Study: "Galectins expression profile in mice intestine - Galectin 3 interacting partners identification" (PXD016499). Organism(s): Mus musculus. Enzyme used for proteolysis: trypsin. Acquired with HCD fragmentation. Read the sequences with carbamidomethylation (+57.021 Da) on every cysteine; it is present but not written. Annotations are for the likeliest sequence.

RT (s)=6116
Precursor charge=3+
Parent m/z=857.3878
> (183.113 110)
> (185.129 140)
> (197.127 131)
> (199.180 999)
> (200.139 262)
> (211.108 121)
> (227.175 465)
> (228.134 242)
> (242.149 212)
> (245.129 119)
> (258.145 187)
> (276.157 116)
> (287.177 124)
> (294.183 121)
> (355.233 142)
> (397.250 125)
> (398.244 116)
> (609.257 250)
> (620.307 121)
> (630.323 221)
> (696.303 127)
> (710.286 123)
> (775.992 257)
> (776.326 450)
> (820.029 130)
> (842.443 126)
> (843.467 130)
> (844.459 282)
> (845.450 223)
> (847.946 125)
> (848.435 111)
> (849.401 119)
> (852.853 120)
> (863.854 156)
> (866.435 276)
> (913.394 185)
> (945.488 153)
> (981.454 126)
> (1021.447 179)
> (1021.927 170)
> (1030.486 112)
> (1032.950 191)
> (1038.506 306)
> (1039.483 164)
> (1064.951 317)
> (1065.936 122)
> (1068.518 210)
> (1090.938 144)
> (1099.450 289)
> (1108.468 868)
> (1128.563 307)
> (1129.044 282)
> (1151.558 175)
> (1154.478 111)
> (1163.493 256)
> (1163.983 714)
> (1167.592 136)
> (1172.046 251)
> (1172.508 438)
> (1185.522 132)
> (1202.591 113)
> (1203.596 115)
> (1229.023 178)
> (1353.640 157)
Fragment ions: 276.16 = y2, 620.31 = y5, 866.44 = y7, 981.45 = y8, 1038.51 = y9, 1151.56 = y10, 1353.64 = y12, 863.85 = y15++, 913.39 = y16++, 1021.45 = y18++, 1064.95 = y19++, 1108.47 = y20++, 1172.51 = y21++, 1229.02 = y22++, 227.18 = b2, 355.23 = b3, 258.15 = y2-H2O, 848.44 = y7-H2O, 1099.45 = y20-H2O++, 1163.49 = y21-H2O++, 1163.98 = y21-NH3++, 199.18 = a2, 242.15 = int(LQ)
Putative peptide: ILQSSSEVGYDAMLGDFVNMVEK with a calcium ion in place of two protons (+37.947 Da); the site is not settled, 90%
From protein: 60 kDa heat shock protein, mitochondrial (Hspd1, P63038) | Taxon: Mus musculus | Measured neutral mass: 2569.142 Da